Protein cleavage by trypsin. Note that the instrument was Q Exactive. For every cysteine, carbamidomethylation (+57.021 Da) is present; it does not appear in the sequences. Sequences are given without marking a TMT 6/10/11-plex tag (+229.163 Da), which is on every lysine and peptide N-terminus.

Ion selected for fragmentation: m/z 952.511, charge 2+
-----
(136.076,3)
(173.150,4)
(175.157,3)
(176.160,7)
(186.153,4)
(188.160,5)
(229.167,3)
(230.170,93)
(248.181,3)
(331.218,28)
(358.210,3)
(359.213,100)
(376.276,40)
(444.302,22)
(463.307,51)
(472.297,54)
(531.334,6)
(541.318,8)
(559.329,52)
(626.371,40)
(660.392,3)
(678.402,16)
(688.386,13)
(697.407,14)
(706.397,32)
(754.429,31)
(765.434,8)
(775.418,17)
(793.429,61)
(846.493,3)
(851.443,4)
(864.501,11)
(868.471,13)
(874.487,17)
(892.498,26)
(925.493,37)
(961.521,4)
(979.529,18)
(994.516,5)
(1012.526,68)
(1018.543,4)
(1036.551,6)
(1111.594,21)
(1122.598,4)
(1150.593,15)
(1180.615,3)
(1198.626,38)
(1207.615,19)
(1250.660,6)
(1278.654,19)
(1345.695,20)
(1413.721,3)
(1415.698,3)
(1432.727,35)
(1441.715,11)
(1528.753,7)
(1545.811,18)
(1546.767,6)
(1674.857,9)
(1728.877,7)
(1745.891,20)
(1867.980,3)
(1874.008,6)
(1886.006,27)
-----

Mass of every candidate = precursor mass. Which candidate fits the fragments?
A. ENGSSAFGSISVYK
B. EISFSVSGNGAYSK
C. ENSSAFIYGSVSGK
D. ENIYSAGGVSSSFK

Best fit: B

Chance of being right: 99%
What each peak is:
- y1, 376.276
- y2, 463.307
- y3, 626.371
- y4, 697.407
- y5, 754.429
- y6, 868.471
- y7, 925.493
- y8, 1012.526
- y9, 1111.594
- y10, 1198.626
- y11, 1345.695
- y12, 1432.727
- y13, 1545.811
- b1, 359.213
- b2, 472.297
- b3, 559.329
- b4, 706.397
- b5, 793.429
- b6, 892.498
- b7, 979.529
- b8, 1036.551
- b9, 1150.593
- b10, 1207.615
- b11, 1278.654
- b12, 1441.715
- b13, 1528.753
- y6-NH3, 851.443
- y8-H2O, 994.516
- y10-H2O, 1180.615
- y12-NH3, 1415.698
- b3-H2O, 541.318
- b4-H2O, 688.386
- b5-H2O, 775.418
- b6-H2O, 874.487
- b7-H2O, 961.521
- b8-H2O, 1018.543
- a1, 331.218
- a2, 444.302
- a3, 531.334
- a4, 678.402
- a5, 765.434
- a6, 864.501
- a9, 1122.598
- a11, 1250.660
- a12, 1413.721
- immonium Y, 136.076
- intact tag, 230.170